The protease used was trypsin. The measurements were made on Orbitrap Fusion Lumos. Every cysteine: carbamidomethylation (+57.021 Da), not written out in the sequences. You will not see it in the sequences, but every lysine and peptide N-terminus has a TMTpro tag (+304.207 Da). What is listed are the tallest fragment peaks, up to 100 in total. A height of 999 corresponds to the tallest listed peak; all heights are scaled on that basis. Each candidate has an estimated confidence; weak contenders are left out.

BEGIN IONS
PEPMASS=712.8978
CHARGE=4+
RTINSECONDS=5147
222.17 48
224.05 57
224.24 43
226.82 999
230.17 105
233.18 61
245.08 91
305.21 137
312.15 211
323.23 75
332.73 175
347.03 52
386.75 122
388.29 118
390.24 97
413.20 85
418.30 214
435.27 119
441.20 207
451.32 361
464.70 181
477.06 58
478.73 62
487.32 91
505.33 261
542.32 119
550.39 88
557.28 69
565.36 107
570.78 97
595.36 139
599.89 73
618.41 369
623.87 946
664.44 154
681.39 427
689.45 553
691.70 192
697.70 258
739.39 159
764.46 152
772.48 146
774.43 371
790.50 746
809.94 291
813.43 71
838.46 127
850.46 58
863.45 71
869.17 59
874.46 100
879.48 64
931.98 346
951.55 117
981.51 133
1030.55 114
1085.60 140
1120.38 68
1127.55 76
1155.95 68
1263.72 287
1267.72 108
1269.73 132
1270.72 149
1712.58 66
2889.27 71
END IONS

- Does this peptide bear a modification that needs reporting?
  Yes, it is modified: deamidation on N18.

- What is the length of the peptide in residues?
  The peptide has 21 residues.

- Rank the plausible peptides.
  LSLATPVDEAWDGPLSLN[+0.9840]GKR, very strong, 98%

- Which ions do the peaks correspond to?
  DE internal (245.08); intact tag (305.21); PVD internal (312.15); y3²⁺ (332.73); y4²⁺ (390.24); TPVD internal (413.20); b1 (418.30); PVDE internal (441.20); b2-H2O (487.32); b2 (505.33); y8²⁺ (595.36); b3 (618.41); y9²⁺ (623.87); y3 (664.44); y10²⁺ (681.39); b4 (689.45); b5-H2O (772.48); y11²⁺ (774.43); b5 (790.50); y12²⁺ (809.94); y14²⁺ (931.98); y15²⁺ (981.51)

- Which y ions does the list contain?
  y3, y4, y8, y9, y10, y11, y12, y14 and y15.

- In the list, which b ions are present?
  b1, b2, b3, b4 and b5.

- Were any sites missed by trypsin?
  Cleavage was missed after K20, for a total of 1.

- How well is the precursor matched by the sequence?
  Since the calculated m/z is 712.8980, the error works out to -0.2 ppm.